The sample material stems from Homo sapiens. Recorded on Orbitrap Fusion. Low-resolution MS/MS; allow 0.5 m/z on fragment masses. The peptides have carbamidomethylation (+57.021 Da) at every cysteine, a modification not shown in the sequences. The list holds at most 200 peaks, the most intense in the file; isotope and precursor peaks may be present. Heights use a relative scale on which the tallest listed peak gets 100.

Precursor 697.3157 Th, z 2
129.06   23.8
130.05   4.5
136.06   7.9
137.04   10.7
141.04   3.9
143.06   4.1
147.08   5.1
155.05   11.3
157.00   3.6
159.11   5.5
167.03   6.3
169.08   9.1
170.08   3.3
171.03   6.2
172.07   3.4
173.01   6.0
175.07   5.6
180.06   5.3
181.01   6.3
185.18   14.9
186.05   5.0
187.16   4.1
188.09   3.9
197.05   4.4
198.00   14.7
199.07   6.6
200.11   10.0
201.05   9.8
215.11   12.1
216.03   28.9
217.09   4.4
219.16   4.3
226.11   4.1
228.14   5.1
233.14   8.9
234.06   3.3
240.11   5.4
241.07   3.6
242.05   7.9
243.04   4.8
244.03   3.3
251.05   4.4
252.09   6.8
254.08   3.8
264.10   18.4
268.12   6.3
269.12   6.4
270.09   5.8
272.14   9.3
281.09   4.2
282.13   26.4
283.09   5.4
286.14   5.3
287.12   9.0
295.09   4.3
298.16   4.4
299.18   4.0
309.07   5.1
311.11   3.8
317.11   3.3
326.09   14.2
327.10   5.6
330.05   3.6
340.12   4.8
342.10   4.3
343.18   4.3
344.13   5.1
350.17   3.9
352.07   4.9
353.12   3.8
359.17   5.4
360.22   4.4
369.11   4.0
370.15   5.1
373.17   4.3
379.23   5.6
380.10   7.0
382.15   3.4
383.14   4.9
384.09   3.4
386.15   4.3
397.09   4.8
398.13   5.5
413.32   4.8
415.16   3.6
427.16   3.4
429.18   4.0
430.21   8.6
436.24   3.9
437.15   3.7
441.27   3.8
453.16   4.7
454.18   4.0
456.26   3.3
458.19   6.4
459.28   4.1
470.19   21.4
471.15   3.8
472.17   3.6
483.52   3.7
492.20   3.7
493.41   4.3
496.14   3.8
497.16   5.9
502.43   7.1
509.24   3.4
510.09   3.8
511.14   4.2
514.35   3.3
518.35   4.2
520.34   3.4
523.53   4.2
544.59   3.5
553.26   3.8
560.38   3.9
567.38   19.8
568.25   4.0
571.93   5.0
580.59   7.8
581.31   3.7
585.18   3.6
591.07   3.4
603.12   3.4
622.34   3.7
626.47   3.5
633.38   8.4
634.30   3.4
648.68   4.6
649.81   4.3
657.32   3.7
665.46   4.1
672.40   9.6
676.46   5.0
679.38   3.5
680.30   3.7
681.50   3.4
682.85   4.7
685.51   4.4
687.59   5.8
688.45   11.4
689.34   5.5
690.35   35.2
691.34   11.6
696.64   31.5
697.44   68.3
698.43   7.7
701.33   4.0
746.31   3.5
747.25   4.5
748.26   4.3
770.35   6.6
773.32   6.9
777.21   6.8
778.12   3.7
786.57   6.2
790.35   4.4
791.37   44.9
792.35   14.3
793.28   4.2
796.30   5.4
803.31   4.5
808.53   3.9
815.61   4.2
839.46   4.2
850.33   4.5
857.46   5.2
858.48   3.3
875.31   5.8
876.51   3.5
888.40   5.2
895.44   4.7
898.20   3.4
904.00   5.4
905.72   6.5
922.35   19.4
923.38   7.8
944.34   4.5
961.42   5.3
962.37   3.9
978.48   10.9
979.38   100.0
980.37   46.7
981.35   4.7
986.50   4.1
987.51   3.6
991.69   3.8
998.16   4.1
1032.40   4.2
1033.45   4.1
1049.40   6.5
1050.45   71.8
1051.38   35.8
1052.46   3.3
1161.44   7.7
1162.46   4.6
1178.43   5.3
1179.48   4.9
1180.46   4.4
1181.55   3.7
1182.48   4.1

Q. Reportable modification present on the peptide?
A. Yes. Reportable: a heavy SILAC label on R14.

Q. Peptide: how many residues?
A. Peptide length = 14 residues.

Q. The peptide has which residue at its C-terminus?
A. Arginine [R].

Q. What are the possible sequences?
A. GASQAGMTGYGMPR[+10.0083]
Chance of being right: 99%
Close rivals: nothing close

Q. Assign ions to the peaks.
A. 979.38: y9, 1050.45: y10, 980.37: y9 iso1, 791.37: y7, 1051.38: y10 iso1, 690.35: y6, 216.03: b3, 282.13: y2, 129.06: b2, 470.19: y4, 922.35: y8, 264.10: y2-H2O, 185.18: y1, 198.00: b3-H2O, 792.35: y7 iso1, 326.09: b4-H2O, 691.34: y6 iso1, 688.45: precursor-H2O^2+, 633.38: y5 or y12^2+, 136.06: immonium Y, 923.38: y8 iso1, 773.32: y7-H2O, 398.13: b5-NH3, 961.42: y9-H2O, 344.13: b4, 1032.40: y10-H2O, 471.15: y4 iso1, 585.18: b7-H2O, 415.16: b5